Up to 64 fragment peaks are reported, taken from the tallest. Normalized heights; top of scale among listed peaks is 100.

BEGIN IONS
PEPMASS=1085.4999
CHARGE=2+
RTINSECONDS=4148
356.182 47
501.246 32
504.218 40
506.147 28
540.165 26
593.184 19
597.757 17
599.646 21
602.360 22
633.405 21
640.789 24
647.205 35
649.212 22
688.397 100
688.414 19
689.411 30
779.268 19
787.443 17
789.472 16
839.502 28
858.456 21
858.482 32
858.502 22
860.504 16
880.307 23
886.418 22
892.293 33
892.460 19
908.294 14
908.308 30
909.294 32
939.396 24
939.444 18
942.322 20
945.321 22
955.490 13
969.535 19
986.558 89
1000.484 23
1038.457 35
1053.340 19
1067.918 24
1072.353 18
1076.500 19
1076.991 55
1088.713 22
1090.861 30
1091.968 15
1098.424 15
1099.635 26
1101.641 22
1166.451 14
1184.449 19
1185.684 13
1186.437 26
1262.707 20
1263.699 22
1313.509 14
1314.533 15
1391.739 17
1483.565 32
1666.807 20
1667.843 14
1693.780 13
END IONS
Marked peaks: b4 (506.15); b5 (593.18); y6 (688.40); b6 (779.27); y8 (858.50); a7 (880.31); b7 (908.31); y9-NH3 (969.54); y9 (986.56); prec-H2O++ (1076.50); prec-NH3++ (1076.99); y10 (1099.64); b9-H2O (1166.45); b9 (1184.45); y11 (1262.71); y12 (1391.74)
Proposed sequence: C(+57.02)TDESWEYLQAVSNQLVK
Match confidence: 90%
Elemental formula: C94H144N24O33S
Theoretical neutral mass: 2169.0048 Da
Precursor error: -9.0 ppm
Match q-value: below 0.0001
Residues whose order the peaks leave open: C1-E4, A11-V12, S13-K18

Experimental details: Conditions of this sample: organism: Macaca fascicularis; material: sperm. Enzyme: trypsin. The instrument in this experiment was timsTOF Pro.